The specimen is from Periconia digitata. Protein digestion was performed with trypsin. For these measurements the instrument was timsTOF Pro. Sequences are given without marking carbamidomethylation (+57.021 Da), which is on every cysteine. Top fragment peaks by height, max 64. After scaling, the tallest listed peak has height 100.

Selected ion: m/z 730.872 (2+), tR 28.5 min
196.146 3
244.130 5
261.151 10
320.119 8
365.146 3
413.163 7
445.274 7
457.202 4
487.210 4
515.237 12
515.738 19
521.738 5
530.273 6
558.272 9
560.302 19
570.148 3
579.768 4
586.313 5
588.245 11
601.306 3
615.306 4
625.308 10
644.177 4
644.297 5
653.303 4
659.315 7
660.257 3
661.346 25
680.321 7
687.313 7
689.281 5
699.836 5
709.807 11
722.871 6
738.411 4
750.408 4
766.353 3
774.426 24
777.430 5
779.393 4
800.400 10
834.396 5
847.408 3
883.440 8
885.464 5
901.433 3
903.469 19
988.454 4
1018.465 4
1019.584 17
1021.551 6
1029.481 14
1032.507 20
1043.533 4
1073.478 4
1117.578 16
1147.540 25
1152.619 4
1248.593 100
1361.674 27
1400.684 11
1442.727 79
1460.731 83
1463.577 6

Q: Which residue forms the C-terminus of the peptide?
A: Lysine (K)

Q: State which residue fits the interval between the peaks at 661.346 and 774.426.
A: Gap 113.080: leucine or isoleucine (L/I), residue mass 113.084.

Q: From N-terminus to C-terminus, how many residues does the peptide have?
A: 13 amino acid residues.

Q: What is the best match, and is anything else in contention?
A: VLTDEELTDAINK, probability 99%

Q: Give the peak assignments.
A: 244.13 y2-NH3, 261.15 y2, 445.27 y4, 558.27 b5, 560.30 y5, 659.32 a6, 661.35 y6, 687.31 b6, 774.43 y7, 800.40 b7, 883.44 b8-H2O, 885.46 y8-H2O, 901.43 b8, 903.47 y8, 1032.51 y9, 1147.54 y10, 1248.59 y11, 1361.67 y12, 1460.73 precursor

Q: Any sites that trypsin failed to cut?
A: There are none.

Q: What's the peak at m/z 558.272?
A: The peak at m/z 558.272 belongs to b5, i.e. the first 5 residues (VLTDE), charge 1+.

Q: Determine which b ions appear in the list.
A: b5, b6, b7 and b8.